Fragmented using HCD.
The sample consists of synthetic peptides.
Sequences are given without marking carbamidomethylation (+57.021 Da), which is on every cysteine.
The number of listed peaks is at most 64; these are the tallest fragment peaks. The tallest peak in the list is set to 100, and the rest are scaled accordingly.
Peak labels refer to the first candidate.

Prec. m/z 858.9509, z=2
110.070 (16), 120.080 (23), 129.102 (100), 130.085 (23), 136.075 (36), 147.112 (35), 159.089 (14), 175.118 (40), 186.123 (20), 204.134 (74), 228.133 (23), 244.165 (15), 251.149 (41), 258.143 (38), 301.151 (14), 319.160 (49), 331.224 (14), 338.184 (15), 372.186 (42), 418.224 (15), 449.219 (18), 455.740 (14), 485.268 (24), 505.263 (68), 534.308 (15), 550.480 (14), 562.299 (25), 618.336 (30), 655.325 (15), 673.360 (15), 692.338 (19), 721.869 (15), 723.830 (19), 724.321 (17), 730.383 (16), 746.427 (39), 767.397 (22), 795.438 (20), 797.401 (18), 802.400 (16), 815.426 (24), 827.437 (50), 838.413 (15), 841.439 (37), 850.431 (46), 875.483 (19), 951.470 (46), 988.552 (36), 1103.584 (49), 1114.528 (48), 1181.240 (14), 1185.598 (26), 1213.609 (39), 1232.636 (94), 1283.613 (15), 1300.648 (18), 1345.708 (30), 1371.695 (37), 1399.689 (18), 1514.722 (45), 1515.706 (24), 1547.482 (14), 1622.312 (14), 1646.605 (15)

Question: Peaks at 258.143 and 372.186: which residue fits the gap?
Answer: For a gap of 114.043, the match is asparagine (N), with residue mass 114.043.

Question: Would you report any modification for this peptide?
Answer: No, there is none to report.

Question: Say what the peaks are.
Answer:
- y1, 175.118
- y4, 505.263
- y5, 618.336
- y6, 746.427
- y7, 875.483
- y8, 988.552
- y9, 1103.584
- y10, 1232.636
- y11, 1345.708
- y11++, 673.360
- y12++, 730.383
- y14++, 815.426
- b3, 258.143
- b4, 372.186
- b5, 485.268
- y12-NH3++, 721.869
- p-NH3++, 850.431

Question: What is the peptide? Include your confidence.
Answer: SGLNIEDLEKLQMAR, very high

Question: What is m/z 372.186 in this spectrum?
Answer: m/z 372.186 is identified as b4, representing the first 4 residues (SGLN), charge 1+.

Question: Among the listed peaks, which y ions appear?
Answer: y1, y4, y5, y6, y7, y8, y9, y10, y11, y12 and y14.

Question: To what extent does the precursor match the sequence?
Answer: m/z calculated: 858.9511. Resulting error: -0.2 ppm.

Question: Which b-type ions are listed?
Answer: b3, b4 and b5.